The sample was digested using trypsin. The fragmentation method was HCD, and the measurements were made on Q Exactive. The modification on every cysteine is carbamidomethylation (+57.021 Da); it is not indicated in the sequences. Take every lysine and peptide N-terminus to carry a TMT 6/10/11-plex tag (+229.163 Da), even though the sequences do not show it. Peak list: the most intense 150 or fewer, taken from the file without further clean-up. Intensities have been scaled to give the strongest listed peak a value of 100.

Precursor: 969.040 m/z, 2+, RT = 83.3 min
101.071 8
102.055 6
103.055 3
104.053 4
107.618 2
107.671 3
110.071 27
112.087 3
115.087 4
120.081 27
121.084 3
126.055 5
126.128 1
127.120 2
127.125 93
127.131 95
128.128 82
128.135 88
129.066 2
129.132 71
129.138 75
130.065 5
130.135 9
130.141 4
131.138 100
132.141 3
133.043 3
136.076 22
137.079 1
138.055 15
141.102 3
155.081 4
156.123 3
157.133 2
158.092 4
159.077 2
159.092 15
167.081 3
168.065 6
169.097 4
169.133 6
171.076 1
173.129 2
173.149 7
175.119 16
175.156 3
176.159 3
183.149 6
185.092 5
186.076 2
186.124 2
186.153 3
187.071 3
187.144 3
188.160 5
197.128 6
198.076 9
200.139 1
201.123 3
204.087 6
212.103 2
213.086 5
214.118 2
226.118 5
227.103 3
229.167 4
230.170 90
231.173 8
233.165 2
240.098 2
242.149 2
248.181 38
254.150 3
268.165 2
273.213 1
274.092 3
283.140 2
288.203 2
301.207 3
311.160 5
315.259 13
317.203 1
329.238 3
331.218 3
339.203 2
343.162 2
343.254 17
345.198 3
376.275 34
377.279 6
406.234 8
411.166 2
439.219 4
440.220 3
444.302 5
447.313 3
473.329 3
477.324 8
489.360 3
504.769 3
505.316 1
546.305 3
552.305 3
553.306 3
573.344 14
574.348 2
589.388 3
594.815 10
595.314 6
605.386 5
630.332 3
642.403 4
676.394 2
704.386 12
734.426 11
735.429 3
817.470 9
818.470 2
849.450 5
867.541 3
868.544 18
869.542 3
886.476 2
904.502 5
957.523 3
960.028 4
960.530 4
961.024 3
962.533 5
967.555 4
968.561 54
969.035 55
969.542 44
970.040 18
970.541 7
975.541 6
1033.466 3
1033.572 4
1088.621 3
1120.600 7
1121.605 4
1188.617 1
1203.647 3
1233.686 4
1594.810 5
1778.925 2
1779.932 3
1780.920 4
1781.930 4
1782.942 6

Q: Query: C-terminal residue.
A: Lysine, written K.

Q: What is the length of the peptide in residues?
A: Residues: 13.

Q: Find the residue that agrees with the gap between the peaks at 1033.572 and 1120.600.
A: A difference of 87.028 is observed; it matches serine (S), residue mass 87.032.

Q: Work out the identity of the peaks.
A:
131.14	tag reporter
127.13	tag reporter
127.13	tag reporter
230.17	whole tag
128.14	tag reporter
128.13	tag reporter
129.14	tag reporter
129.13	tag reporter
969.04	parent++
969.54	parent++ iso1
376.28	y_1
970.04	parent++ iso2
343.25	b_1
573.34	b_3
315.26	a_1
704.39	b_4
734.43	y_4
130.14	tag reporter
817.47	b_5
477.32	y_2
101.07	imm(Q)
231.17	whole tag iso1
1120.60	y_8
970.54	parent++ iso3
102.06	imm(E)
975.54	b_7
377.28	y_1 iso1
605.39	y_3
849.45	y_5
444.30	b_2
962.53	y_6
904.50	b_6
1594.81	y_12
960.03	parent-H2O++
1233.69	y_9
104.05	imm(M)
960.53	parent-H2O++ iso1
1121.61	y_8 iso1
1033.57	y_7
130.14	tag reporter
957.52	b_7-H2O
1203.65	b_9
1088.62	b_8
961.02	parent-H2O++ iso2
132.14	tag reporter iso1
735.43	y_4 iso1
574.35	b_3 iso1
818.47	b_5 iso1
676.39	a_4
127.12	tag reporter
126.13	tag reporter

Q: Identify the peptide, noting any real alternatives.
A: ITEMISALDEQTK (almost certain, 99%)

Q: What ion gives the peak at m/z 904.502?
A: m/z 904.502 = b_6; the first 6 residues (ITEMIS), charge 1+.

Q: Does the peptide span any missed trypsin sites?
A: No site was missed.